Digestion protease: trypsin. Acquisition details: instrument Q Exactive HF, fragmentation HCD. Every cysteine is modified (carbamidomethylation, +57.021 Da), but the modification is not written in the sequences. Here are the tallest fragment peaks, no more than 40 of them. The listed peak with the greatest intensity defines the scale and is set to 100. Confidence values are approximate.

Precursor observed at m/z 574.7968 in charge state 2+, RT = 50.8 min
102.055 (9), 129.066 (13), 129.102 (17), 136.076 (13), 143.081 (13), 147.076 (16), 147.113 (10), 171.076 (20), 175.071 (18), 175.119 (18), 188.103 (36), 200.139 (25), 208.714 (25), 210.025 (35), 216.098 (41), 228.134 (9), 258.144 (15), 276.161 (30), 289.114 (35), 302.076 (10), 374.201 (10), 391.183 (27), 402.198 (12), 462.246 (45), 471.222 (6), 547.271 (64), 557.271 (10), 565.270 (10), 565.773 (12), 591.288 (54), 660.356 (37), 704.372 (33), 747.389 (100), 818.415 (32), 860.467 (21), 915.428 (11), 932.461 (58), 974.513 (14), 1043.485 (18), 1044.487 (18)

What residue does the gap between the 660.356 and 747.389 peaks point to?
Between the peaks lies a gap of 87.033, matching serine (S), for which the residue mass is 87.032.

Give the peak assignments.
mz,ion
747.389,y7
547.271,y5
660.356,y6
289.114,b3
391.183,y3
200.139,internal NL-CO
860.467,y8
175.071,b2
129.102,y1-H2O
147.076,a2
258.144,y2-H2O
974.513,y9
402.198,b4
374.201,y7 2+
147.113,y1
228.134,internal NL
102.055,immonium E
471.222,b5-H2O

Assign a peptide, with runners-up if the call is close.
1. SSNLSIGVDEK (0.90)

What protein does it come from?
Xanthine/uracil permease (BSQ49_09045, A0A3S6QQL7, Liquorilactobacillus hordei), residues 9 to 19.

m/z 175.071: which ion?
m/z 175.071 represents b2, namely the first 2 residues (SS), charge 1+.